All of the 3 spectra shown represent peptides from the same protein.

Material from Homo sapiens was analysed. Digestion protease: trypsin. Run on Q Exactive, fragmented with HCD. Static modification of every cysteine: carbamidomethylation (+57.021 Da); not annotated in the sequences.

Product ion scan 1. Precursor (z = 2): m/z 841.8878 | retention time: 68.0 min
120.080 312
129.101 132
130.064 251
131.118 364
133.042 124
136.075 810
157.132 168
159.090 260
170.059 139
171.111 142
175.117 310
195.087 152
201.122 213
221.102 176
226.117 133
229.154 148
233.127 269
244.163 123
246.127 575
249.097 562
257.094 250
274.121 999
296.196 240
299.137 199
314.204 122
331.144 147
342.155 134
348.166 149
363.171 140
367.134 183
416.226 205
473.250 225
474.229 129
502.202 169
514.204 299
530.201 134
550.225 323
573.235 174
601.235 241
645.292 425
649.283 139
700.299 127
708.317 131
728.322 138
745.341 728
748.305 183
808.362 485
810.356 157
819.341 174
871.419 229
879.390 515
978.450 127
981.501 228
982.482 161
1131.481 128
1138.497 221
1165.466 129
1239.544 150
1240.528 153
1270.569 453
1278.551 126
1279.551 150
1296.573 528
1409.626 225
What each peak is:
  274.121 b2
  136.075 immonium Y
  246.127 a2
  1296.573 y12
  879.390 y8
  808.362 y7
  645.292 y6
  120.080 immonium F
  473.250 y4
  1409.626 y13
  1138.497 y10
  416.226 y3
  367.134 internal GDGH
  1239.544 y11
  1279.551 y12-H2O M+1
  331.144 internal CLG
  342.155 internal GHF
  978.450 y9
  1278.551 y12-H2O
  133.042 immonium C(cam)
Best hit: LCLGTCVAYGDGHFI, near certain, 99%

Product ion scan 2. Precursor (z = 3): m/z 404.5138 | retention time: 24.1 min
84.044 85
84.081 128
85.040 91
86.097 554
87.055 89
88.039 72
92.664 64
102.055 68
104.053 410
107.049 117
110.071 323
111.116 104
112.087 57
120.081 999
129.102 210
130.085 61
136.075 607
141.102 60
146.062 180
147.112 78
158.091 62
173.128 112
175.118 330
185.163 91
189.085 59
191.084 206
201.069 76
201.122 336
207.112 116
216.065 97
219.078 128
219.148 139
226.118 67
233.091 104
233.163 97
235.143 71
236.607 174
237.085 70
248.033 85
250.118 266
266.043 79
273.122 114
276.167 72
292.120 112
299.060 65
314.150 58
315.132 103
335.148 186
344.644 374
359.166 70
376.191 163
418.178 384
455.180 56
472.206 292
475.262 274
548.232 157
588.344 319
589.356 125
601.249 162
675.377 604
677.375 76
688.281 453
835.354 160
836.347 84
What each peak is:
  120.081 immonium F
  136.075 immonium Y
  688.281 y5
  418.178 y6++
  344.644 y5++
  175.118 y1
  110.071 immonium H
  472.206 y3
  250.118 a2
  335.148 y2
  236.607 y3++
  601.249 y4
  835.354 y6
  292.120 y4-H2O++
  87.055 a1
  84.044 immonium E-H2O
  359.166 b3-H2O
  102.055 immonium E
  158.091 y1-NH3
  112.087 immonium R-NH3
  455.180 y3-NH3
Best hit: NYVFSEHCR, near certain, 99%

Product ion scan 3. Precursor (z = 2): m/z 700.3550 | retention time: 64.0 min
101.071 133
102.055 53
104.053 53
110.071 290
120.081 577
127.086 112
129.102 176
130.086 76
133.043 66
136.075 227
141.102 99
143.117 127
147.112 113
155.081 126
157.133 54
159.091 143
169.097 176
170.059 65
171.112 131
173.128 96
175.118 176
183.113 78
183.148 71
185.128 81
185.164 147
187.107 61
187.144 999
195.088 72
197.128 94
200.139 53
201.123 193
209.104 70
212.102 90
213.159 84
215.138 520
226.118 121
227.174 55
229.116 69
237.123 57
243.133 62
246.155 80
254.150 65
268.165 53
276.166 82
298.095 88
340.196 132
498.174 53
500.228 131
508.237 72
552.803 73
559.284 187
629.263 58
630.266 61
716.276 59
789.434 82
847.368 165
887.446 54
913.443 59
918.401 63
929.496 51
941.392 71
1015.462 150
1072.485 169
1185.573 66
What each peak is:
  187.144 a2
  120.081 immonium F
  215.138 b2
  110.071 immonium H
  169.097 internal PA
  1072.485 y10
  847.368 y7
  1015.462 y9
  340.196 y3
  171.112 internal LG
  500.228 y4
  143.117 internal LG-CO
  155.081 internal GP
  226.118 internal GPA
  127.086 internal GP-CO
  141.102 internal PA-CO
  197.128 b2-H2O
  298.095 internal CH
  185.128 y2-H2O
  508.237 y9++
  209.104 internal HA
  133.043 immonium C(cam)
  1185.573 y11
  918.401 y8
  629.263 y5
  227.174 internal LL
  102.055 immonium E
  498.174 internal AECH
  268.165 internal LGP
Best hit: TLLGPAFAECHAL, near certain, 99%

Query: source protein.
Mucin-5B (MUC5B, Q9HC84).